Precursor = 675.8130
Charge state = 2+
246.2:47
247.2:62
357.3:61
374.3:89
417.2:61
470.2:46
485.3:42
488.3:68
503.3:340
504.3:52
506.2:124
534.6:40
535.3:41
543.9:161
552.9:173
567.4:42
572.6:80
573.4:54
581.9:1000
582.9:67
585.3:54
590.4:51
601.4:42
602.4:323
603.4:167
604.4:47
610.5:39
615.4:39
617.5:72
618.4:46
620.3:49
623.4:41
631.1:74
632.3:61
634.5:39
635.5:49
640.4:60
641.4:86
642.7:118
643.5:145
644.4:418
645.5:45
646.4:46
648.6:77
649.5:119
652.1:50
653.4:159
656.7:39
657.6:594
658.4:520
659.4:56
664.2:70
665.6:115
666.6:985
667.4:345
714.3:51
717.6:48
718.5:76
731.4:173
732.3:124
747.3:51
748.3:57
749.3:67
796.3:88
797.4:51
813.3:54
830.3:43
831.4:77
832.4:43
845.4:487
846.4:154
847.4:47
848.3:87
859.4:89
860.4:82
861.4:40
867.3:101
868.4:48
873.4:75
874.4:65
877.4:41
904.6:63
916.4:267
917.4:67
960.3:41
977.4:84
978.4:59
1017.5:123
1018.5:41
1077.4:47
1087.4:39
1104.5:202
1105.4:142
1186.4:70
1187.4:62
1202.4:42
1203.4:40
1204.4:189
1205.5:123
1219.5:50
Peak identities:
- y2 +VK, 246.2
- y3 +Q, 374.3
- y4 +E, 503.3
- y5 +V, 602.4
- y6 +E, 731.4
- y7 +N, 845.4
- y8 +A, 916.4
- y9 +T, 1017.5
- y10 +S, 1104.5
- y10^2, 552.9
- y11 +D, 1219.5
- b2 +MD, 247.2
- b5 +STA, 506.2
- b6 +N, 620.3
- b7 +E, 749.3
- b8 +V, 848.3
- b9 +E, 977.4
- b10 +Q, 1105.4
- b11 +V, 1204.4
- y4-18, 485.3
- y5-17, 585.3
- y10-18^2, 543.9
- b4-18, 417.2
- b5-18, 488.3
- b8-18, 830.3
- b8-17, 831.4
- b9-17, 960.3
- b10-18, 1087.4
- b11-18, 1186.4
- a10, 1077.4
- p-18^2, 666.6
- y4+i, 504.3
- y5+i, 603.4
- b8-17+i, 832.4
- y7+i, 846.4
- y8+i, 917.4
- b9+i, 978.4
- y9+i, 1018.5
- b11+i, 1205.5
Leading candidate: MDSTANEVEQVK
Reliability: 99%
Calculated mass: 1349.6133 Da; Explained intensity: 46%; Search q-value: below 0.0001; Precursor neutral mass: 1349.611 Da

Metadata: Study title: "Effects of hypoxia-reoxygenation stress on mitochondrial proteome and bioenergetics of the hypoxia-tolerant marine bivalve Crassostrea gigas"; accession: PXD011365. Source organism: Magallana gigas. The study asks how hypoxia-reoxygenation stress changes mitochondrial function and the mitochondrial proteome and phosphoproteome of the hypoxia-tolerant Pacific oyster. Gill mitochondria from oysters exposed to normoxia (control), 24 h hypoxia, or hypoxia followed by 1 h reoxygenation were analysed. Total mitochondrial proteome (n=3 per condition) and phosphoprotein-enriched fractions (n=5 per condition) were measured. Sample conditions: material: gill mitochondria; extract: phosphoprotein-enriched mitochondrial proteins. Digested with trypsin. Fragment masses are of low resolution, good to about 0.5 m/z.